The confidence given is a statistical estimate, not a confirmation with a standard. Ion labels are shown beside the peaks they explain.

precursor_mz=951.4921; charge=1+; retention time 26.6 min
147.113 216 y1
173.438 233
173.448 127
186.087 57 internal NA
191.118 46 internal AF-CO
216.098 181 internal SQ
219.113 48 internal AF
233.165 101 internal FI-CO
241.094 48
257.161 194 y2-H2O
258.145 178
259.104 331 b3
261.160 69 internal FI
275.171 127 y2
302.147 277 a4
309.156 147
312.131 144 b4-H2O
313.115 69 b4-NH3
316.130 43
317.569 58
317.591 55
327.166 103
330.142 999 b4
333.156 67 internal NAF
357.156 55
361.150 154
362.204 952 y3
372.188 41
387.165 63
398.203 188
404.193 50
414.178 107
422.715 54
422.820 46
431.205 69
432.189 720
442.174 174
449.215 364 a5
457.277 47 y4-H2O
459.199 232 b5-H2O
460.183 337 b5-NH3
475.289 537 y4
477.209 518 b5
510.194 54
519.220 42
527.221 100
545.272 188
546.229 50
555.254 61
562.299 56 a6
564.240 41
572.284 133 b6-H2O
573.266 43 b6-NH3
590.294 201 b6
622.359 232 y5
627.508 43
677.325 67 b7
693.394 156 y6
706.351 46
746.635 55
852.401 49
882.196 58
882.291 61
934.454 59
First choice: GSNAFISQK [99%]
Chemical formula: C41H66N12O14; Error: +2.8 ppm; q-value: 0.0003; Protein: Cyclin-T1 (CCNT1, O60563); Position in protein: 368-376; Measured neutral mass: 950.485 Da; Order not fixed by the main ion series: G1-N3

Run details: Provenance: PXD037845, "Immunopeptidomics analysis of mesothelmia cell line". Organism: Homo sapiens. Measurement was carried out with no protease digestion. These spectra were measured on Orbitrap Fusion.